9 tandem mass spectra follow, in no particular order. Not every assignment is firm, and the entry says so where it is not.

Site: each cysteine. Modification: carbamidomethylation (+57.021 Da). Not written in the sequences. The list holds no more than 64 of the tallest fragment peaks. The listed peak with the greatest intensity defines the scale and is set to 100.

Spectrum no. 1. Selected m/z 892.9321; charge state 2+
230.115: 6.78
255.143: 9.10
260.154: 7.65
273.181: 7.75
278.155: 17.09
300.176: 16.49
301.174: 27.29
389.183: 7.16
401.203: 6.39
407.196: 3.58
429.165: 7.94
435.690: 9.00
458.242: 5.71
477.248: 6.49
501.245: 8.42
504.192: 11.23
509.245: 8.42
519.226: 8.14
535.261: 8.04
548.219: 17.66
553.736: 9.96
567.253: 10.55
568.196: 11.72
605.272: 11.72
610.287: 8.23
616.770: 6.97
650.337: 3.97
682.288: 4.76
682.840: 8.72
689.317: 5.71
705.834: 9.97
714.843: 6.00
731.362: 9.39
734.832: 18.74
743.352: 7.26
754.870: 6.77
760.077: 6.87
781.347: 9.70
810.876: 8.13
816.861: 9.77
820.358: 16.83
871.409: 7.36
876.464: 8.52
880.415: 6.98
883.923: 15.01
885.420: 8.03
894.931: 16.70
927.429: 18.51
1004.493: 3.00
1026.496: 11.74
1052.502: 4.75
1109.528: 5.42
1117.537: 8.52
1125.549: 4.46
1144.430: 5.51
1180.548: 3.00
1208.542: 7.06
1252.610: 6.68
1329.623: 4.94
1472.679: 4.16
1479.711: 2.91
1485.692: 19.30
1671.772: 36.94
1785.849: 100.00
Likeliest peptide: LWGTSDVVQEIQEMK plus a sodium ion in place of a proton (+21.982 Da), site not determined
How sure: 0.90
Organism: Mus musculus
Observed mass: 1783.850 Da
Assigned peaks:
278.16	y2
300.18	b2
389.18	y3-H2O
407.20	y3
458.24	b4
535.26	y4
682.29	b6
705.83	y12-H2O^2
714.84	y12^2
734.83	y13-NH3^2
743.35	y13^2
781.35	b7
880.42	b8
883.92	prec-H2O^2
1004.49	y8
1485.69	y13
1671.77	y14

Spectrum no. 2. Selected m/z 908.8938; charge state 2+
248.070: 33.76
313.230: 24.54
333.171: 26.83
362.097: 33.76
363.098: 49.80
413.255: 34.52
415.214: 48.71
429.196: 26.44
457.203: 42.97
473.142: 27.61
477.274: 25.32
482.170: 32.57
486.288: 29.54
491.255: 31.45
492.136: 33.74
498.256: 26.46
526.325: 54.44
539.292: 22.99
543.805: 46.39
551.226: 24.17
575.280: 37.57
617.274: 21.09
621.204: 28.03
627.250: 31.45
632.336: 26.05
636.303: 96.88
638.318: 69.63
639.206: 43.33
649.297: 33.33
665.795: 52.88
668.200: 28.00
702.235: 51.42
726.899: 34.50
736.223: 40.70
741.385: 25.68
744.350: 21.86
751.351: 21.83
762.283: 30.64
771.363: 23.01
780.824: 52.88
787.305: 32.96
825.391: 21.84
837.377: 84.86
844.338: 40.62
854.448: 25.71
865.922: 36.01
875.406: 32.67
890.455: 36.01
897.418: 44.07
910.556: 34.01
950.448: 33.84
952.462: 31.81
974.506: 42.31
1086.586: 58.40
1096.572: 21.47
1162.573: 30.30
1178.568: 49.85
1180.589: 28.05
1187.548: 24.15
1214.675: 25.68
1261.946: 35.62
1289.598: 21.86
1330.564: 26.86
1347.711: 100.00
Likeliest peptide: SCDFEDLLSNCESLK
How sure: 0.85
Theoretical neutral mass: 1815.7655 Da
Organism: Mus musculus
Observed mass: 1815.773 Da
Assigned peaks:
248.07	b2
363.10	b3
621.20	b5-H2O
636.30	y5
639.21	b5
736.22	b6-H2O
837.38	y7
950.45	y8
1178.57	y10
1289.60	y11-H2O

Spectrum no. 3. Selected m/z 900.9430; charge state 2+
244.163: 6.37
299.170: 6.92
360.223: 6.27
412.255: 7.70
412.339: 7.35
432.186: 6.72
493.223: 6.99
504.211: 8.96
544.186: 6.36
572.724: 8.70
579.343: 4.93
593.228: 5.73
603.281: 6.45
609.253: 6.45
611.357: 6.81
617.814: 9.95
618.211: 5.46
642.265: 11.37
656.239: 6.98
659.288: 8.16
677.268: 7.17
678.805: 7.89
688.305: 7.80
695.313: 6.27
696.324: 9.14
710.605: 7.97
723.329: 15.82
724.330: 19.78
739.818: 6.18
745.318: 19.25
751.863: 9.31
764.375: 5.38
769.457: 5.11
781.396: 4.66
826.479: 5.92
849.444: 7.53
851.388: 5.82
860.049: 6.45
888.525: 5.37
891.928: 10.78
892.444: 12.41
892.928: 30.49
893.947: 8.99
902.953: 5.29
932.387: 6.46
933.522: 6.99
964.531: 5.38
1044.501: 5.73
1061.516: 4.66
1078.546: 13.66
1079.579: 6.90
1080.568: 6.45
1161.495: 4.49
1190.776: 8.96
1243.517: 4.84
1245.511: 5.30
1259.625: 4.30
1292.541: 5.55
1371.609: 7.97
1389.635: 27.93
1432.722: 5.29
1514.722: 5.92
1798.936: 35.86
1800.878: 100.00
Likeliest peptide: QGLLPLTFADPSDYNK plus a sodium ion in place of a proton (+21.982 Da), site not determined
How sure: 0.40
Observed mass: 1799.871 Da
Assigned peaks:
299.17	b3
412.26	b4
609.25	y5-NH3
695.31	y12^2
723.33	y6
751.86	y13^2
891.93	prec-H2O^2
892.44	prec-NH3^2
1061.52	b10-NH3
1078.55	b10
1161.50	y10-H2O
1371.61	y12-H2O
1389.64	y12
1800.88	prec

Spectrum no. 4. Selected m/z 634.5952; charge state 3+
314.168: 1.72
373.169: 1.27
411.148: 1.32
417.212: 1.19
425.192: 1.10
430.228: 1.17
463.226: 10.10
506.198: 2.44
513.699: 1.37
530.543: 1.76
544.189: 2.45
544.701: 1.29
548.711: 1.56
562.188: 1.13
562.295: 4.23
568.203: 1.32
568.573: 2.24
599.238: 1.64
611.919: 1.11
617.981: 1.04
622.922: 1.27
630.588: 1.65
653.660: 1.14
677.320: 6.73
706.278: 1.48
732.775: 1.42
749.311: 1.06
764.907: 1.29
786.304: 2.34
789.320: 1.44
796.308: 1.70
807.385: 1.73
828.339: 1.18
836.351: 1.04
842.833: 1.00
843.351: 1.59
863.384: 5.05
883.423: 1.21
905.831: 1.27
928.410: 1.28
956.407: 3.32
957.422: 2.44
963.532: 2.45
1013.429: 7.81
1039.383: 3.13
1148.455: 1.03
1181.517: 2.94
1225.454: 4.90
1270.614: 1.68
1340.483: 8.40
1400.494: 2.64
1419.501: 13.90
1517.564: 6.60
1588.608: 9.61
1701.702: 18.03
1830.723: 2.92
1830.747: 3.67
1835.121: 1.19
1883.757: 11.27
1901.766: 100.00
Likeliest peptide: AELAVSEDGEGEDVSNSR plus a calcium ion in place of two protons (+37.947 Da), site not determined
How sure: 0.40
Observed mass: 1900.764 Da
Assigned peaks:
314.17	b3
463.23	y4
562.30	y5
677.32	y6
786.30	y15-NH3^2
842.83	y16-NH3^2
863.38	y8
1039.38	b10
1225.45	b12
1340.48	b13
1400.49	y13-H2O
1517.56	y14
1588.61	y15
1701.70	y16
1830.72	y17
1901.77	prec

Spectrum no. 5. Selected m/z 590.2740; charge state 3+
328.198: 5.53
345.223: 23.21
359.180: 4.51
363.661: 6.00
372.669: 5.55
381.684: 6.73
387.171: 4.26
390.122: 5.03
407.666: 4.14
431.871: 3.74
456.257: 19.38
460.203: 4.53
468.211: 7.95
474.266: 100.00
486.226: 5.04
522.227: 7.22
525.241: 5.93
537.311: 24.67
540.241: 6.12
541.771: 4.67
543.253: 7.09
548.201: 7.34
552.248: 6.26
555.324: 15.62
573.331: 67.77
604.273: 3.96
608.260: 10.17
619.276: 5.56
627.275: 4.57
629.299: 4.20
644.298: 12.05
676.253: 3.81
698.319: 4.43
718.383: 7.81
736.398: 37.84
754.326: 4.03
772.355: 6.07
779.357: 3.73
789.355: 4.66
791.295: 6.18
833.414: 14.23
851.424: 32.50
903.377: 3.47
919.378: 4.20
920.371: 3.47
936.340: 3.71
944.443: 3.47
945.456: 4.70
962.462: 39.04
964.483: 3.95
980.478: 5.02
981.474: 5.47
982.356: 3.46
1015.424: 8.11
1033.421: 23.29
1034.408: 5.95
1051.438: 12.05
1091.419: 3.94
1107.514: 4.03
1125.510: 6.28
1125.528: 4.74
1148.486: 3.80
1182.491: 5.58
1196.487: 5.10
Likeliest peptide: NKDQGTYED(-h2o)YVEGLR
How sure: 0.60
Other candidates: NKDQGTYE(-h2o)DYVEGLR (0.30)
Too few site-determining ions to place the modification firmly.
Organism: Mus musculus
Observed mass: 1767.800 Da
Assigned peaks (best match):
328.20	y3-NH3
345.22	y3
456.26	y4-H2O
468.21	b4-H2O
474.27	y4
486.23	b4
525.24	b5-H2O
543.25	b5
555.32	y5-H2O
573.33	y5
627.28	b6-NH3
644.30	b6
718.38	y6-H2O
736.40	y6
789.36	b7-H2O
833.41	y7
919.38	b8-NH3
944.44	y8-H2O
962.46	y8
1015.42	b9-H2O
1033.42	b9
1107.51	y9-H2O
1125.53	y9
1196.49	b10

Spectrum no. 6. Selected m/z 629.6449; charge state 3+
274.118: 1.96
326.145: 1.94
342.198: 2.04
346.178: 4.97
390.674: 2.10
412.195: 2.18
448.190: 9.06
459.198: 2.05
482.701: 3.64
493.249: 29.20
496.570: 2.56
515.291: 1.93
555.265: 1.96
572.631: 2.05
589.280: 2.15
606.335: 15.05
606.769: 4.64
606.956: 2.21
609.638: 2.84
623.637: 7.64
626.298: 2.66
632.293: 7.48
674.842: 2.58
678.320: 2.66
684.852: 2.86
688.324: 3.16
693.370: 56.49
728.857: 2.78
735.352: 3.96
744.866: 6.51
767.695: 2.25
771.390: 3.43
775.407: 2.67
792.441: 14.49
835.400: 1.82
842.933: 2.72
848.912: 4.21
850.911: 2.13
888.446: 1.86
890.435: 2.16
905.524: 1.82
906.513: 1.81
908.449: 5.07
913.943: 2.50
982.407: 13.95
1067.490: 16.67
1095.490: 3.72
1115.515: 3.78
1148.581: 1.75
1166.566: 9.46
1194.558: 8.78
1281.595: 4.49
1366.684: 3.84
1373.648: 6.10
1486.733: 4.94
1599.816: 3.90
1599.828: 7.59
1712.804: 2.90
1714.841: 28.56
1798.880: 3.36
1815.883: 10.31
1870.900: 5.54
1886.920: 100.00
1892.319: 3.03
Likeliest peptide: ATDLLLDDSLVSLFGNR plus a potassium ion in place of a proton (+37.956 Da), site not determined
How sure: 0.90
Organism: Mus musculus
Observed mass: 1885.913 Da
Assigned peaks:
346.18	y3
493.25	y4
606.34	y5
623.64	prec-H2O^3
678.32	y12-H2O^2
693.37	y6
735.35	y13-NH3^2
775.41	y7-NH3
792.44	y7
848.91	y15-H2O^2
905.52	y8
908.45	y16^2
982.41	b9
1095.49	b10
1166.57	a11
1194.56	b11
1281.60	b12
1373.65	y12
1486.73	y13
1599.82	y14
1712.80	b16
1714.84	y15
1798.88	y16-NH3
1815.88	y16
1886.92	prec

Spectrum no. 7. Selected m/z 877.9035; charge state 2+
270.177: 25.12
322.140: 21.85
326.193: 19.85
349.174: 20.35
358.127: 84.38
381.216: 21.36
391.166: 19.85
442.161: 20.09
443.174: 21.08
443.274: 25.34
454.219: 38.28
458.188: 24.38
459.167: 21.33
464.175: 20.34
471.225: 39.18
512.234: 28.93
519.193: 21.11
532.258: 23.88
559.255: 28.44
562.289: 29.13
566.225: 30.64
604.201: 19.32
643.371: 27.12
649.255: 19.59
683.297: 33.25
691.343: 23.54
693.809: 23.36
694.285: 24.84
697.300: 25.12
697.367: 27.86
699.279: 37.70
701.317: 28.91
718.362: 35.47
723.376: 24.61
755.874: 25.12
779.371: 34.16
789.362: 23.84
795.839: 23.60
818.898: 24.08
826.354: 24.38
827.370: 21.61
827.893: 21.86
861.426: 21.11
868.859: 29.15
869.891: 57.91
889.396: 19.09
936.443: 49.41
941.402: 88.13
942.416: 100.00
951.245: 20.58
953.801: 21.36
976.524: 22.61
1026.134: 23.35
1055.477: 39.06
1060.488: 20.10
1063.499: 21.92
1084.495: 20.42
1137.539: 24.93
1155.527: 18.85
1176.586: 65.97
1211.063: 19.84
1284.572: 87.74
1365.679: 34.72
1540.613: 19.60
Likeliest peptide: DNQIETLN(deam)GFSQEMK
How sure: 0.30
Other candidates: DNQIETLNGFSQ(deam)EMK (0.15)
Too few site-determining ions to place the modification firmly.
Observed mass: 1753.792 Da
Assigned peaks (best match):
471.23	b4
683.30	b6-H2O
701.32	b6
941.40	y8
1137.54	y10-H2O
1155.53	y10
1284.57	y11

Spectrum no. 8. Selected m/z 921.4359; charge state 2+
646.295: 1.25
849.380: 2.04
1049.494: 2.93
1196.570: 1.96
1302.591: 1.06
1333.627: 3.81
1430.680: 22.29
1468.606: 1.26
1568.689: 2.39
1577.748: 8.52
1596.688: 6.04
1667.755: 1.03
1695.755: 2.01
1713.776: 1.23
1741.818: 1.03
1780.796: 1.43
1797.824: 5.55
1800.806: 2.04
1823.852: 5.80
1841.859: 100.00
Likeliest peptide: TYFPHFDVSHGSAQVK with a sodium ion in place of a proton (+21.982 Da); the site is not settled
How sure: 0.90
Observed mass: 1840.857 Da
Assigned peaks:
646.30	b5
1049.49	y10
1196.57	y11
1333.63	y12
1430.68	y13
1568.69	a14
1577.75	y14
1596.69	b14
1667.76	a15
1695.76	b15
1841.86	prec

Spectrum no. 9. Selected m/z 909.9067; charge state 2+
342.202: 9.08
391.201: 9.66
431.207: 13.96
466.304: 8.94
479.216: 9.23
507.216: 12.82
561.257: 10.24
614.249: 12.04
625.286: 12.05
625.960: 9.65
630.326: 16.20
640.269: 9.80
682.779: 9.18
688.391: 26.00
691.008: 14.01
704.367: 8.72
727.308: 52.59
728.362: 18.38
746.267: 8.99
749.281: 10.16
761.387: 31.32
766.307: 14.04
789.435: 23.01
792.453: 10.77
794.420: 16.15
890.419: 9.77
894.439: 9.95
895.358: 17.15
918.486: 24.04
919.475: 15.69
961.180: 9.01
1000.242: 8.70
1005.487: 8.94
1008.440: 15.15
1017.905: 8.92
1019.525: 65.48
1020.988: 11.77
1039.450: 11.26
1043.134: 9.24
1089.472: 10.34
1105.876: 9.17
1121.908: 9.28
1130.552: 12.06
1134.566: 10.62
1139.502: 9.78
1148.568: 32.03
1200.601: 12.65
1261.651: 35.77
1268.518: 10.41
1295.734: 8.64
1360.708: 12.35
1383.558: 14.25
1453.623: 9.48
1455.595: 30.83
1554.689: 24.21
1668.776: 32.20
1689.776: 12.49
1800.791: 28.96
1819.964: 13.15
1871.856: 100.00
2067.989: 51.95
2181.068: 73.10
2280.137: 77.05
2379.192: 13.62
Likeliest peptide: TQNYMQELMENAVFT
How sure: 0.90
Theoretical neutral mass: 1817.7964 Da
Organism: Mus musculus
Observed mass: 1817.799 Da
Assigned peaks:
507.22	b4
749.28	b6-NH3
766.31	b6
895.36	b7
1008.44	b8
1268.52	b10

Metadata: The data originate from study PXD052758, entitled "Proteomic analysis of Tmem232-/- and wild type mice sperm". Species: Mus musculus. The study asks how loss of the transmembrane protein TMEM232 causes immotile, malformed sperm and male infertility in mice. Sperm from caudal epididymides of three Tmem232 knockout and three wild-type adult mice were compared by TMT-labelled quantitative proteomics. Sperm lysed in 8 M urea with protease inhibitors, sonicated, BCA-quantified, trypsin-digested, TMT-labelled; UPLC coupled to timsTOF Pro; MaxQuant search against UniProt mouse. The protease used was trypsin. Instrument = timsTOF Pro. Fragments with a clear isotope pattern were recalculated as singly charged ions.